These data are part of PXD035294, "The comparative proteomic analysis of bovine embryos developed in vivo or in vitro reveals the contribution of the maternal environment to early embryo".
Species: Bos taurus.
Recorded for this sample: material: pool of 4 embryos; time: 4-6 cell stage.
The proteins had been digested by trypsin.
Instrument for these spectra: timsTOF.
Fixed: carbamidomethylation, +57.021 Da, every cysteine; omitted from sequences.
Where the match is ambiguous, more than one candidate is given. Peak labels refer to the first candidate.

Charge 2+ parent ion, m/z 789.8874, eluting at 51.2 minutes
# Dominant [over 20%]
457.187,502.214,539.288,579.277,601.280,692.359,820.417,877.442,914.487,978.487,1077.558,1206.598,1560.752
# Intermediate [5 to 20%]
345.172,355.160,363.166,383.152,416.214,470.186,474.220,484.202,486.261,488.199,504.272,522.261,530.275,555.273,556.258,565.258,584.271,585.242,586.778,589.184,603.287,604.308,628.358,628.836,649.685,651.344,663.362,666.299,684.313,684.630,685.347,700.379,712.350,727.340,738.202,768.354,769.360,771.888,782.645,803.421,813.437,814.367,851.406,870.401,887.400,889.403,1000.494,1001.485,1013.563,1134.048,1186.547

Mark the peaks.
522.261 (y4) | 579.277 (y5) | 692.359 (y6) | 820.417 (y7) | 877.442 (y8) | 978.487 (y9) | 1077.558 (y10) | 539.288 (y10++) | 1206.598 (y11) | 502.214 (b5) | 601.280 (b6) | 887.400 (b9) | 1000.494 (b10) | 1186.547 (b12) | 813.437 (y8-CH4SO) | 914.487 (y9-CH4SO) | 1013.563 (y10-CH4SO) | 530.275 (y10-H2O++) | 651.344 (y12-H2O++) | 355.160 (b4-H2O) | 484.202 (b5-H2O) | 684.313 (b7-H2O) | 474.220 (a5)

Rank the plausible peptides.
DGSLEVTGQLGEVM[Oxidation]K
ID confidence: very strong

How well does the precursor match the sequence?
Against the calculated m/z of 789.8876, the error is -0.3 ppm.

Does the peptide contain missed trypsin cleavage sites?
It has none.

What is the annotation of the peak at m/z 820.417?
m/z 820.417 is labelled y7, which refers to the last 7 residues (QLGEVMK), charge 1+.

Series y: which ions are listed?
y4, y5, y6, y7, y8, y9, y10 and y11.